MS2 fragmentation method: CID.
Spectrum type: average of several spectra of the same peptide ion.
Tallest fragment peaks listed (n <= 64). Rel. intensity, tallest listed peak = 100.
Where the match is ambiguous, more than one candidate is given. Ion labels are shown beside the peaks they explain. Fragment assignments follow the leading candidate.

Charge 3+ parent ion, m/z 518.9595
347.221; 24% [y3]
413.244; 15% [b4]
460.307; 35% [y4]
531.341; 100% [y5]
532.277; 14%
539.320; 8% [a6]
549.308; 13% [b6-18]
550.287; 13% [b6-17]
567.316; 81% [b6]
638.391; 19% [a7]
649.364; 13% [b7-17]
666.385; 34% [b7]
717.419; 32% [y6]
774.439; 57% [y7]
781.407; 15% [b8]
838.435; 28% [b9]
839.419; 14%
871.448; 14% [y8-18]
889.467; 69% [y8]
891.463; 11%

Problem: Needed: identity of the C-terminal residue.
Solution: K = lysine.

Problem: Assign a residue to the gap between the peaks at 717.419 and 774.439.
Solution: The two peaks differ by 57.020; this matches glycine (G), residue mass 57.021.

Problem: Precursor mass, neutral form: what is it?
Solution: 1553.857 Da, found by subtracting 1.00728 from the m/z and multiplying the difference by 3.

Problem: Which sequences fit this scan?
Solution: KNLGPGVDGWAISLK (0.99)